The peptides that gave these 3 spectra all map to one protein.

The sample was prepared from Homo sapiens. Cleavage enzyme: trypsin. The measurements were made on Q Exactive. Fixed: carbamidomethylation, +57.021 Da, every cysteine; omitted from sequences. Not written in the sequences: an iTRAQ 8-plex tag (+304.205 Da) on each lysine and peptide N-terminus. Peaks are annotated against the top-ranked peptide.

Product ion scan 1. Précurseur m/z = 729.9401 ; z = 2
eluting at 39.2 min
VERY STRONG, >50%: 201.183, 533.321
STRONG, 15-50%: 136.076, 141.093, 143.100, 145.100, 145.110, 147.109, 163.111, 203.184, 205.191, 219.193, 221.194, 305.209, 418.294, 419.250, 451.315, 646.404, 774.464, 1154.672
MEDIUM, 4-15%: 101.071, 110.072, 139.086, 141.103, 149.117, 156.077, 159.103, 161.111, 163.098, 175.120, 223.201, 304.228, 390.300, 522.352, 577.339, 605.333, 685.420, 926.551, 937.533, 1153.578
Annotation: imm(Q) (101.071), imm(Y) (136.076), tag ion (305.209), a1 (390.300), b1 (418.294), y1 (451.315), y2 (522.352), b2 (533.321), b3 (646.404), y3 (685.420), b4 (774.464), y5 (926.551), b5 (937.533)
Rank 1: LDLQYAK, 0.99

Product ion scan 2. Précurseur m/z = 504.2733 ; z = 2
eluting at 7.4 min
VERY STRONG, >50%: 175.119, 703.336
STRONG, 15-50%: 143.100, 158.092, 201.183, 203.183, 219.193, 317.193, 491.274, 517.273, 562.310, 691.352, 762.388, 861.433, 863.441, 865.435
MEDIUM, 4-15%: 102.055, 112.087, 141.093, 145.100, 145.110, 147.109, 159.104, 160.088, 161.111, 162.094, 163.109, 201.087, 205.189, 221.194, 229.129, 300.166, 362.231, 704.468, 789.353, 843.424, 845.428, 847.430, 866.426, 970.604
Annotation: imm(E) (102.055), imm(R-NH3) (112.087), y1-NH3 (158.092), y1 (175.119), y2-NH3 (229.129), y3-NH3 (300.166), y3 (317.193), b1 (362.231), b2 (491.274), y5 (517.273), b3 (562.310), b4 (691.352), b5 (762.388)
Rank 1: GEAEAAR, 0.98

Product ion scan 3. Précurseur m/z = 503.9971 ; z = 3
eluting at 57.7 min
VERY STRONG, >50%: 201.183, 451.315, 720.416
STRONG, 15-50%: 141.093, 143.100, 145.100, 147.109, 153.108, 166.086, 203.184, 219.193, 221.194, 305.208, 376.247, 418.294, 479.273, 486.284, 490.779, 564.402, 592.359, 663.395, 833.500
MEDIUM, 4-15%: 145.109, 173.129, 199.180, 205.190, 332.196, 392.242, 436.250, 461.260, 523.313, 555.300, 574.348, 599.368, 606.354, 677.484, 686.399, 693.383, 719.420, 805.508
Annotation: b1 (392.242), y1 (451.315), b2-H2O (461.260), b2 (479.273), y2 (564.402), b3-H2O (574.348), b3 (592.359), b4 (663.395), y3 (677.484), b5 (720.416), a6 (805.508), b6 (833.500)
Rank 1: SSIAGLLLK, 0.99

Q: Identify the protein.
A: Plectin (PLEC, Q15149).